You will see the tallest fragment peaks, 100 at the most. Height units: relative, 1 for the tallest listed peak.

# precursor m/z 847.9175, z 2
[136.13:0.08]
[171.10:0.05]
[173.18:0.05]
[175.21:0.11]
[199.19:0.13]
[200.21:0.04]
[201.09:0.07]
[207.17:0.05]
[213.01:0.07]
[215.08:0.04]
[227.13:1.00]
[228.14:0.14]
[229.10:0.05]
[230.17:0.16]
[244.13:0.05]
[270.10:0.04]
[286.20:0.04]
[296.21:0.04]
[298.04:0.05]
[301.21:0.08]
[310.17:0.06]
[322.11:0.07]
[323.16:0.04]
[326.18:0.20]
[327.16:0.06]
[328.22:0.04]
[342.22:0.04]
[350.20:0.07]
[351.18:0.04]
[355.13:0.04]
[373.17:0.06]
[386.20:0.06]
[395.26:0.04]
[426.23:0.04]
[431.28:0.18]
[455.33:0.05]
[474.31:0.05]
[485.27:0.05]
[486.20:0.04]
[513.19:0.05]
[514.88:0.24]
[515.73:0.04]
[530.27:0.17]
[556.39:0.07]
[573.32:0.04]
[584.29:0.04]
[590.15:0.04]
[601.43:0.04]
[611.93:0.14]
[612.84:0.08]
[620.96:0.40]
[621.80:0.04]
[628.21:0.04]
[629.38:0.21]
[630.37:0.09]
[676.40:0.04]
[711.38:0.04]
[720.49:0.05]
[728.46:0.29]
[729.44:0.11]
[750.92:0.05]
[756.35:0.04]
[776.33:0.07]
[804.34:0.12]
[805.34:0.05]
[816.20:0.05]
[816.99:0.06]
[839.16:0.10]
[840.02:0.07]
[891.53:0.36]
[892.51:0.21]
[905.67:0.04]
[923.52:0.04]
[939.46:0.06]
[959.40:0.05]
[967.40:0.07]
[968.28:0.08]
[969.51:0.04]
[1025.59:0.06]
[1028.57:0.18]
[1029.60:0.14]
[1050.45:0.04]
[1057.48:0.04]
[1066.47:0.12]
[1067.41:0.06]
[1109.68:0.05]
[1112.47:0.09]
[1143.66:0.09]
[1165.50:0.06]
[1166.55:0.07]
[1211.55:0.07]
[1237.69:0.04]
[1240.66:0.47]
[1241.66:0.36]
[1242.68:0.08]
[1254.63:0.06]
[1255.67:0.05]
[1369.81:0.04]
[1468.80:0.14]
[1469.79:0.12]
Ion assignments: no ion series assigned
Match: unassigned
Observed mass: 1693.820 Da

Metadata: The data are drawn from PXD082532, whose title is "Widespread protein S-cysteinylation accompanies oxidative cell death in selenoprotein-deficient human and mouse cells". The study's record names Homo sapiens and Mus musculus. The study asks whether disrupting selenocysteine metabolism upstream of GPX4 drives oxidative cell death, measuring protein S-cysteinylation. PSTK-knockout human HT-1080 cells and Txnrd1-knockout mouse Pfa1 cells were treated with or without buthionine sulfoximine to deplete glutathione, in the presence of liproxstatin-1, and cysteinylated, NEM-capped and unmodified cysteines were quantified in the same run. Sample details: extract: in-gel tryptic digest. The digestion used trypsin. Measured on Orbitrap Fusion Lumos (HCD). Fragment m/z values are accurate only to about 0.5.